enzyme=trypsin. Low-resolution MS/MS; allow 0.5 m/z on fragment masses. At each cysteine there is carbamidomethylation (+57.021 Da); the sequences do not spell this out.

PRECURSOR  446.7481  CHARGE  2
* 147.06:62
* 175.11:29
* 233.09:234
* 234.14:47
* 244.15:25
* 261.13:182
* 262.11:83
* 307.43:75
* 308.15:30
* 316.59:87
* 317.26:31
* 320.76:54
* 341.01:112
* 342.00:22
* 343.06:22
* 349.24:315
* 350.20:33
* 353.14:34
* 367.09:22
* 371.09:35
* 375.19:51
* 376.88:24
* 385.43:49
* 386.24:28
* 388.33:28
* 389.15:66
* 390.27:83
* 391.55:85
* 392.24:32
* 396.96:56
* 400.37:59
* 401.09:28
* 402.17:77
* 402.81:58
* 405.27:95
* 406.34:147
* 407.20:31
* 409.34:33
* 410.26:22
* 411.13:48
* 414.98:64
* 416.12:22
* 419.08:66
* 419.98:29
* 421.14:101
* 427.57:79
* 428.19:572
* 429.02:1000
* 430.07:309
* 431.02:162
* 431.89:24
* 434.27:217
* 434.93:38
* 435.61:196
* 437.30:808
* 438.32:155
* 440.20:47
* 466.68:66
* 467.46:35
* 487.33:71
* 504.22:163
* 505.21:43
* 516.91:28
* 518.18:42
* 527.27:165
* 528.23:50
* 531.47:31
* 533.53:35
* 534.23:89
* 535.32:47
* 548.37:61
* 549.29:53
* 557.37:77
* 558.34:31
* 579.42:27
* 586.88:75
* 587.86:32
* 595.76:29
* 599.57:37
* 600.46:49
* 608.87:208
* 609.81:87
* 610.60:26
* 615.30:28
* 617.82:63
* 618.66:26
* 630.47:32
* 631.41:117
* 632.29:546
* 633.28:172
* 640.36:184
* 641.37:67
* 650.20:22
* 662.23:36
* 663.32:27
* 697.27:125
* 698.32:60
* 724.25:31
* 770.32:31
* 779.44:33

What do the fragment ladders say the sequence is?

Charge 2+ and m/z 446.7481 put the neutral mass of the precursor at 891.482 Da.

With water plus a proton (19.018) as the starting point, the y ladder from the C-terminus reads:
y1 175.11: +156.09 = R
y3 375.19: +200.08 = perhaps A + E, or L/I + S, or T + V (order unknown)
y4 504.22: +129.03 = E
y5 632.29: +128.07 = K/Q
y6 779.44: +147.15 = F
Last y ion to whole peptide (MH+): 113.05 = L/I

b fragments, read from the N-terminus, starting with one proton (1.007):
b2 261.13: +260.12 = perhaps E + M, or F + L/I, or L/I + M(+15.99), or P + Y (order unknown)
b3 389.15: +128.02 = K/Q
b4 518.18: +129.03 = E
b5 631.41: +113.23 = L/I
MH+ - H2O - last b ion: 243.07 = perhaps D + K/Q, or E + N, or G + W, or R + S (order unknown)

The complement of y 175.11 lies 86.98 from b 631.41: S

Sequence matched: LFQELSR (theoretical mass 891.481 Da). The steps do not tell L from I or K from Q, so the letters chosen there are not shown by the ladders.

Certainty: 99%
Peak identities:
| m/z | ion |
|---|---|
| 175.11 | y1 |
| 233.09 | a2 |
| 261.13 | b2 |
| 316.59 | y5²⁺ |
| 371.09 | b3-H2O |
| 375.19 | y3 |
| 389.15 | b3 |
| 390.27 | y6²⁺ |
| 437.30 | parent-H2O²⁺ |
| 504.22 | y4 |
| 505.21 | y4 iso1 |
| 518.18 | b4 |
| 631.41 | b5 |
| 632.29 | y5 |
| 633.28 | y5 iso1 |
| 779.44 | y6 |